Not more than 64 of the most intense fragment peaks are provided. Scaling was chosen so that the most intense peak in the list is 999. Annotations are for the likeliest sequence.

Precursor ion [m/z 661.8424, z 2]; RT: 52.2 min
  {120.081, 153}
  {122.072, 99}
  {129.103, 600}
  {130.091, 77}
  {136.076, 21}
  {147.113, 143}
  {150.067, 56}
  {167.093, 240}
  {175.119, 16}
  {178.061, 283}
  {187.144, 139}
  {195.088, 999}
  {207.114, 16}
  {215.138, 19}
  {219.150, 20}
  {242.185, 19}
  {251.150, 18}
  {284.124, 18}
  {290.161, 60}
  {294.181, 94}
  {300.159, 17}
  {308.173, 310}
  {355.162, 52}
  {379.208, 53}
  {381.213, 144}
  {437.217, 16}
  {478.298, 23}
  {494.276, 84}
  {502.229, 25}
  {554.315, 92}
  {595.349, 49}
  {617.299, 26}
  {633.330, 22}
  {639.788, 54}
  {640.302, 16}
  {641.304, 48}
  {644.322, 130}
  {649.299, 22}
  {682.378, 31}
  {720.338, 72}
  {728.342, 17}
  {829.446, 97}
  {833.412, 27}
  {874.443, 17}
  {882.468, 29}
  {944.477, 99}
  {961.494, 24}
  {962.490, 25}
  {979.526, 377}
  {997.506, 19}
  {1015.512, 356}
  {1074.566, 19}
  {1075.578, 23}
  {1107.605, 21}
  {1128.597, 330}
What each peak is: 147.113 y1 +K; 294.181 y2 +F; 381.213 y3 +S; 595.349 y5 +TL; 682.378 y6 +S; 829.446 y7 +F; 944.477 y8 +D; 1015.512 y9 +A; 1128.597 y10 +L; 633.330 y11^2 +H; 195.088 b2 +GH; 308.173 b3 +L; 379.208 b4 +A; 641.304 b6 +DF; 728.342 b7 +S; 129.103 y1-H2O; 997.506 y9-H2O; 290.161 b3-H2O; 167.093 a2; 187.144 int TL-CO; 215.138 int TL; 251.150 int HL; 437.217 int HLAD; 120.081 immonium F
Peptide call: GHLADFSTLSFK (prob. 99%)
Modified residues: none
Error: +2.7 ppm
Bonds covered: 10 of 11
Source protein: DNA topoisomerase 4 subunit A (parC, Q57DZ5)
Protein's organism: Brucella abortus
Observed mass: 1321.670 Da
Order taken from the database: T8-L9

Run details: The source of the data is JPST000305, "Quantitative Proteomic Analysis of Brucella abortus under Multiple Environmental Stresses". Taxonomy: Brucella abortus. The sample: strain: 104-M; material: cells. The protease used was trypsin. Instrument for these spectra: Q Exactive.